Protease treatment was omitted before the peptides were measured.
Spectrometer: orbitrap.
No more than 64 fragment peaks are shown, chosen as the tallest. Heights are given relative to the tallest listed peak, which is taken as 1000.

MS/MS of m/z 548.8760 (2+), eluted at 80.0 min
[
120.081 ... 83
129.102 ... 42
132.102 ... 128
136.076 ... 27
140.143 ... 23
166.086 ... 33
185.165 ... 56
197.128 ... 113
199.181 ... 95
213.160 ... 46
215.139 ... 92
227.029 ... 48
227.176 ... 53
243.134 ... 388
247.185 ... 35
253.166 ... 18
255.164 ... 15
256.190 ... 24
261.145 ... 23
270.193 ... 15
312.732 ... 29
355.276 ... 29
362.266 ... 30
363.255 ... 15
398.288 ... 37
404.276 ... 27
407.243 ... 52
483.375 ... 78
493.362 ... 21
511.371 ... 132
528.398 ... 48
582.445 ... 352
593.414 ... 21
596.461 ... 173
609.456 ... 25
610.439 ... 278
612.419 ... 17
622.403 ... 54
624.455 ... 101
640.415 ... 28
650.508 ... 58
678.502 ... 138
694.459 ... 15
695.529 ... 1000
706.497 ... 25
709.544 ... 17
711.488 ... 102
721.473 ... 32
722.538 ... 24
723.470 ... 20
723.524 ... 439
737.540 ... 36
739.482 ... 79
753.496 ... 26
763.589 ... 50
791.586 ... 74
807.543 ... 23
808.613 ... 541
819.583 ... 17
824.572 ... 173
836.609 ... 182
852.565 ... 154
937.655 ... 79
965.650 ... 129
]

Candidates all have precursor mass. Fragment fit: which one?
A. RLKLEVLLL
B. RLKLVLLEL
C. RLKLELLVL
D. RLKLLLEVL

The answer is B, RLKLVLLEL.

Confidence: 99%
Fragment assignments:
695.529: a6+
808.613: a7+
723.524: b6+
243.134: y2-H2O+
582.445: a5+
610.439: b5+
836.609: b7+
511.371: b4+
965.650: b8+
132.102: y1+
937.655: a8+
483.375: a4+
398.288: b3+
247.185: b4-H2O++
362.266: b6++
706.497: b6-NH3+
256.190: b4++
261.145: y2+
593.414: b5-NH3+
493.362: b4-H2O+
253.166: b2-NH3+
819.583: b7-NH3+
270.193: b2+